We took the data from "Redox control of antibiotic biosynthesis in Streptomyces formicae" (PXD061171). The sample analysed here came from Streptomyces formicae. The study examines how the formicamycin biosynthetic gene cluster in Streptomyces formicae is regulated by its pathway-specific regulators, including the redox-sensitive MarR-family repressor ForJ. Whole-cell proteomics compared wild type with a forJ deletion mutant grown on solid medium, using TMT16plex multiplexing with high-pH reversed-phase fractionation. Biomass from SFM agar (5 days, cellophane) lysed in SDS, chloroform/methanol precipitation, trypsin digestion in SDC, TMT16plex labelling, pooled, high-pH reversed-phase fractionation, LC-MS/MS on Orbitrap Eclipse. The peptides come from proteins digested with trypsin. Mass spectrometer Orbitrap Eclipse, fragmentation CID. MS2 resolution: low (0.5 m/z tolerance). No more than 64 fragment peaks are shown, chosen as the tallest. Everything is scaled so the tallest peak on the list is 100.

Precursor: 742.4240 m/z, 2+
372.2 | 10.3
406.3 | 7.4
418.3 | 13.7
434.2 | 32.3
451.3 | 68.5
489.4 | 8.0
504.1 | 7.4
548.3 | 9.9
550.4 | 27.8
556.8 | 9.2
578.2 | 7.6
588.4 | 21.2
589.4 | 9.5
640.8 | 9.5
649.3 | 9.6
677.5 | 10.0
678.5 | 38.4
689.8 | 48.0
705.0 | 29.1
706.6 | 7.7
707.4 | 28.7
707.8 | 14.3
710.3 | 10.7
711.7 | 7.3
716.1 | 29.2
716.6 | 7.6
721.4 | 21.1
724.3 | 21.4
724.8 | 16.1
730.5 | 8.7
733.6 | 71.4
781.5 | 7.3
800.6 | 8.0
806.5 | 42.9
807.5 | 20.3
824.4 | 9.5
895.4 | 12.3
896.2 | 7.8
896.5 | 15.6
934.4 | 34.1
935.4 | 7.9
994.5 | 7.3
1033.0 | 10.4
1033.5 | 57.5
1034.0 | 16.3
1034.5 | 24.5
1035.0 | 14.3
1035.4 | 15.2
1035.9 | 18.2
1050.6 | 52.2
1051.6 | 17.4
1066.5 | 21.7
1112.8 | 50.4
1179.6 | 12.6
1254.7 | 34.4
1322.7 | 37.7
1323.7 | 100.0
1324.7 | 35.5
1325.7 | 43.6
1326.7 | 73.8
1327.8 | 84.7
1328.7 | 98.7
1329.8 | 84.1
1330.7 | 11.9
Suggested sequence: [+304.2071]-EGWEQVK[+304.2071] [high, 98%]
Theoretical neutral mass: 1482.8328 Da; Intensity explained: 29%; Neutral mass: 1482.833 Da; Order taken from the database: G2-W3
What each peak is: 406.3: a1+; 434.2: b1+; 451.3: y1+; 550.4: y2+; 649.3: a3+; 678.5: y3+; 733.6: precursor-H2O++; 806.5: b4+; 807.5: y4+; 934.4: b5+; 935.4: b5+ 13C; 1033.5: b6+; 1050.6: y6+; 1051.6: y6+ 13C